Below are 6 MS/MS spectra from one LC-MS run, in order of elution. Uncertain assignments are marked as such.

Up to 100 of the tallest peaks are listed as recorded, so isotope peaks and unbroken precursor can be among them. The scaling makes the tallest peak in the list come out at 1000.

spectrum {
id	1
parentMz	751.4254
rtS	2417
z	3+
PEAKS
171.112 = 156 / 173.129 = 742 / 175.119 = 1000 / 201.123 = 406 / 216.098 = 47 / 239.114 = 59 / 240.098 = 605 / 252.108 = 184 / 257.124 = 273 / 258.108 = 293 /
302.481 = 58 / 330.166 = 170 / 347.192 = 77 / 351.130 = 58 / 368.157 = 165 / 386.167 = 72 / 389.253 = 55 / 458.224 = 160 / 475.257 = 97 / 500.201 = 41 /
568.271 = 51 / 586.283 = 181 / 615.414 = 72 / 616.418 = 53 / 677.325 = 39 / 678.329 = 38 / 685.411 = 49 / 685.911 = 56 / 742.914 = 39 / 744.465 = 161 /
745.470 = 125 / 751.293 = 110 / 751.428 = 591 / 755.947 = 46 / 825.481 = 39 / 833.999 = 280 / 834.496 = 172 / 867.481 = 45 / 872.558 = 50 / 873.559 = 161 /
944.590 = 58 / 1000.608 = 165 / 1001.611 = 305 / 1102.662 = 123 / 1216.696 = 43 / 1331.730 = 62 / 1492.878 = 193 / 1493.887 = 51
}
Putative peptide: SIEQQPSLPPVLRPANPPRR
Posterior probability: 90%
Residues the ladder does not order: S1-I2, P6-L8, P9-R19
Fragment annotation: 173.129: a2, 175.119: y1, 201.123: b2, 240.098: EQ-18 internal, 257.124: QQ internal, 258.108: EQ internal, 330.166: b3, 347.192: y6-17^2+, 368.157: EQQ-18 internal, 386.167: EQQ internal, 458.224: b4, 568.271: b5-18, 586.283: b5, 685.411: y12^2+, 685.911: y12^2+ isotope, 751.428: precursor^3+, 825.481: y15-17^2+, 833.999: y15^2+, 834.496: y15^2+ isotope

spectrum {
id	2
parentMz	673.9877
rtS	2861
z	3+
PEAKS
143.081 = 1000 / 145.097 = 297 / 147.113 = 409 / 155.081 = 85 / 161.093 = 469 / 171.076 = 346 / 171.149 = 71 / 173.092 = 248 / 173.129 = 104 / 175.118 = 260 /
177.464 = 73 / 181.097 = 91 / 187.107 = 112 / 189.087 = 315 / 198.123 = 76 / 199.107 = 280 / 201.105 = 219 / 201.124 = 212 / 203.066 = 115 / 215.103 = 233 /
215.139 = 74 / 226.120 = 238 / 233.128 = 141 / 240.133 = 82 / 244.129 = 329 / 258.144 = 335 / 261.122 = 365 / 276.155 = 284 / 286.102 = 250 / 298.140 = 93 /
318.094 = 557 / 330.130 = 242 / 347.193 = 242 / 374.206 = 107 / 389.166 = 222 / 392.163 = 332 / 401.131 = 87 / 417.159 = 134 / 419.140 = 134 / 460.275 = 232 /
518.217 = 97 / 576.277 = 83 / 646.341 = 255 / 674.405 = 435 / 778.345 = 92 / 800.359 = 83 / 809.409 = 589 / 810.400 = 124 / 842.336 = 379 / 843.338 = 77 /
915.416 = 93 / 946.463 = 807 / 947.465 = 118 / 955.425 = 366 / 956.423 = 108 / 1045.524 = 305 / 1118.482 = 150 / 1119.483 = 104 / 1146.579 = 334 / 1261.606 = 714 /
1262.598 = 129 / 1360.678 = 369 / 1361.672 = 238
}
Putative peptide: AATSDDVVDTVHYGELAEK
Posterior probability: 99%
Residues the ladder does not order: S4-V7, G14-E15
Fragment annotation: 143.081: b2, 145.097: AT-28 internal, 147.113: y1, 155.081: AT-18 internal, 161.093: TS-28 internal, 171.076: TS-18 internal, 173.092: AT internal, 173.129: TV-28 internal, 187.107: DV-28 internal, 189.087: TS internal, 201.124: TV internal, 203.066: SD internal, 215.103: DV internal, 226.120: b3-18, 244.129: b3, 258.144: y2-18, 276.155: y2, 318.094: SDD internal, 330.130: DDV internal, 347.193: y3, 417.159: SDDV internal, 419.140: TSDD internal, 460.275: y4, 646.341: y6, 809.409: y7, 946.463: y8, 947.465: y8 isotope, 1045.524: y9, 1146.579: y10, 1261.606: y11, 1360.678: y12, 1361.672: y12 isotope

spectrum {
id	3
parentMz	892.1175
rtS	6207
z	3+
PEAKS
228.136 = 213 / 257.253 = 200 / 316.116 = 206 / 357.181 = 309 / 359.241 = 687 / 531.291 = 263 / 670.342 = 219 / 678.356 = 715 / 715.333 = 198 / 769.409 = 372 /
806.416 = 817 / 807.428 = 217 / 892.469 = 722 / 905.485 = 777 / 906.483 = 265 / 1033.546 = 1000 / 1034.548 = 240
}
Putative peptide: IAEDLQVITQEGDEVQVQFGDLAR picked at isotope +1
Posterior probability: 90%
Residues the ladder does not order: I1-Q6, I8-V15, G20-D21, L22-R24
Fragment annotation: 228.136: QV internal, 316.116: AED internal, 359.241: y3, 531.291: y5, 670.342: b6, 678.356: y6, 769.409: b7, 806.416: y7, 905.485: y8, 906.483: y8 isotope, 1033.546: y9, 1034.548: y9 isotope

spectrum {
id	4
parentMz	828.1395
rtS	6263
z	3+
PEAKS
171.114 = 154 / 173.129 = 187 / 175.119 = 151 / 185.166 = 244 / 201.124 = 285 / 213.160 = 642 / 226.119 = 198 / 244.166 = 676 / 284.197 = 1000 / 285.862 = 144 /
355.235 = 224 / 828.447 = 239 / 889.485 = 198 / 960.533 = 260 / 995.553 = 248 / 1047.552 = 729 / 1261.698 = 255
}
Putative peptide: LVALAGTGSPQILTLSANSLAM(+15.99)LPK
Posterior probability: 90%
Residues the ladder does not order: L1-V2, L4-Q11, T14-L15, S16-A17, N18-L23, P24-K25
Fragment annotation: 171.114: VA internal, 173.129: LS-28 internal, 185.166: a2, 201.124: LS internal, 213.160: b2, 226.119: PQ internal, 244.166: y2, 284.197: b3, 355.235: QIL internal, 889.485: y8, 995.553: b11, 1047.552: y10, 1261.698: y12

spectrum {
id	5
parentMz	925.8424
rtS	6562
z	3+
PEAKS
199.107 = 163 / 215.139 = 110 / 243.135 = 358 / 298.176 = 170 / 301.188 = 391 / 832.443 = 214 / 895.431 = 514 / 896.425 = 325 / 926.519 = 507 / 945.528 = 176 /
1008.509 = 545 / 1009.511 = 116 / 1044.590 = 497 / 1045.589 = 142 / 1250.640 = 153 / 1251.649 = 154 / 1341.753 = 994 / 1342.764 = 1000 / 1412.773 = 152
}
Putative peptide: TGHTLNAEAILELAPTVVLTDTTIGPK
Posterior probability: 90%
Residues the ladder does not order: T1-A9, L11-E12, L13-A14, P15-V17, T20-I24, G25-K27
Fragment annotation: 199.107: PT internal, 215.139: TL internal, 243.135: LE internal, 298.176: PTV internal, 301.188: y3, 832.443: y8, 895.431: b9, 945.528: y9, 1008.509: b10, 1009.511: b10 isotope, 1044.590: y10, 1045.589: y10 isotope, 1250.640: b12, 1251.649: b12 isotope, 1341.753: y13, 1342.764: y13 isotope

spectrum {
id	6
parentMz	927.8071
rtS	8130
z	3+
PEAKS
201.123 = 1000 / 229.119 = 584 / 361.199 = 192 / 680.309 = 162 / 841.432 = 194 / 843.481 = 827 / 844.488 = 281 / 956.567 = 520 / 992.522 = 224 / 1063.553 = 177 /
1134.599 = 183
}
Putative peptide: LYSGMQPSADSLQIGNYIGALLQWR
Posterior probability: 60%
Fragment annotation: 201.123: SL internal, 361.199: y2, 680.309: b6, 843.481: y7, 844.488: y7 isotope, 956.567: y8

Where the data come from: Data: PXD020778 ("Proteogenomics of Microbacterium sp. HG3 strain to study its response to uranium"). This one is from Microbacterium sp. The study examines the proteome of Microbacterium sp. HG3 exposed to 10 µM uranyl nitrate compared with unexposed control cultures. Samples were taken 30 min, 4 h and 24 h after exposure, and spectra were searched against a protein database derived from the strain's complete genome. Sample details: strain: HG3. Digestion was done with trypsin. Acquisition was done on Q Exactive HF.